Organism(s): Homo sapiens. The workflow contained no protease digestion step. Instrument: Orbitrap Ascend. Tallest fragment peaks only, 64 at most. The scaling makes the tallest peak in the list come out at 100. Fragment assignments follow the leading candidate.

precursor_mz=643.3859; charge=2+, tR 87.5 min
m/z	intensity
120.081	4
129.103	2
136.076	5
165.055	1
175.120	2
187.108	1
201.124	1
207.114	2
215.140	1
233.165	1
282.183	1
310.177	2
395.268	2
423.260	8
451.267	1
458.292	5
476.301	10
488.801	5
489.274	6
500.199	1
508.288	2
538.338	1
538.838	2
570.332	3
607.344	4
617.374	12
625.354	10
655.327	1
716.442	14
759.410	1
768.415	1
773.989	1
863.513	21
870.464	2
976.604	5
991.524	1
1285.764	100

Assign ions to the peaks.
imm F = 120.081 | y1 = 175.120 | a3 = 282.183 | b3 = 310.177 | a4 = 395.268 | b4 = 423.260 | y8²⁺ = 488.801 | y4 = 489.274 | y9²⁺ = 538.338 | b5 = 570.332 | y5 = 617.374 | y6 = 716.442 | y7 = 863.513 | y8 = 976.604 | prec = 1285.764

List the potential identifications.
[Gln->pyro-Glu]-QVVIFVKSVQR
Confidence: 99%

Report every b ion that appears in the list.
b3, b4 and b5.

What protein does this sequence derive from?
Spliceosome RNA helicase DDX39B (DDX39B, Q13838), residues 289 to 299.